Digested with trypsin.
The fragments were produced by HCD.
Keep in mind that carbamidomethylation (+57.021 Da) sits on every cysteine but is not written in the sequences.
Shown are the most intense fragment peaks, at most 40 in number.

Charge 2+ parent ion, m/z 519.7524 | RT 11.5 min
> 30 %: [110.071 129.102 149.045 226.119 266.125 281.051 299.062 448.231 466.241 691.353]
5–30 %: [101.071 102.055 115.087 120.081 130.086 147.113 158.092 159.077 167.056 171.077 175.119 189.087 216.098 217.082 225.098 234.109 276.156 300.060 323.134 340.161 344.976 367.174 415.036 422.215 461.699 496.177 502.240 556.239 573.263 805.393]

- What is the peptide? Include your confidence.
  HQTVPQNTGG [99%]

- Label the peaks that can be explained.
  234.109 [y3] | 573.263 [y6] | 266.125 [b2] | 367.174 [b3] | 466.241 [b4] | 691.353 [b6] | 805.393 [b7] | 216.098 [y3-18] | 556.239 [y6-17] | 448.231 [b4-18] | 340.161 [int PQN] | 101.071 [immonium Q] | 110.071 [immonium H]

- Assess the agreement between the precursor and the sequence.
  We calculate m/z 519.7518, so the error is +1.2 ppm.

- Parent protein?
  Serotransferrin (TF, P02787), residues 554 to 563.